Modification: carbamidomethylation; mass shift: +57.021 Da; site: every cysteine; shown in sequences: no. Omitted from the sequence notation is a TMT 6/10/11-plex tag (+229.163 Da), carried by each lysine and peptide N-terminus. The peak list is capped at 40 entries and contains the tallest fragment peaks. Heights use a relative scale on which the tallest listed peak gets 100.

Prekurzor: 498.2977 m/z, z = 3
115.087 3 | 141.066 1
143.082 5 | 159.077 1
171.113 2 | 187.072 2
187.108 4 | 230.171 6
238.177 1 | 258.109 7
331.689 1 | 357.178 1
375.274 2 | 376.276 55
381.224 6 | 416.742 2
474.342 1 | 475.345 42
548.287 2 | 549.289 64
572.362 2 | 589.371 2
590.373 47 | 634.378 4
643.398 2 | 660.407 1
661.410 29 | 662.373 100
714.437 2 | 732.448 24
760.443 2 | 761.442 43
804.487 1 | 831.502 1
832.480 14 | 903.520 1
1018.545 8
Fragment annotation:
y1 +K: 376.276
y2 +V: 475.345
y2^2: 238.177
y3 +D: 590.373
y4 +A: 661.410
y5 +A: 732.448
b3 +FGD: 549.289
b4 +I: 662.373
b5 +V: 761.442
b6 +A: 832.480
b7 +A: 903.520
b8 +D: 1018.545
y3-H2O: 572.362
y4-H2O: 643.398
y5-H2O: 714.437
a4: 634.378
a6: 804.487
internal AA-CO: 115.087
internal AA: 143.082
internal AD-CO: 159.077
internal VA: 171.113
internal AD: 187.072
internal AAD: 258.109
internal VAAD: 357.178
cleaved tag: 230.171
Candidate: FGDIVAADVK [secure]
Modifications: only the fixed ones; Calculated mass: 1491.8703 Da; Precursor mass error: +0.7 ppm; Backbone bonds with an ion: 7 of 9; Protein: Plasma membrane ATPase (PMA2, Q93Z22); Neutral mass: 1491.871 Da

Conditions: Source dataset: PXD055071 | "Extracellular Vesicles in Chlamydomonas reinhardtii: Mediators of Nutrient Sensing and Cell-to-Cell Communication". Sample organism: Chlamydomonas reinhardtii. The proteins were cleaved with trypsin. Fragmentation: HCD; instrument: Orbitrap Fusion.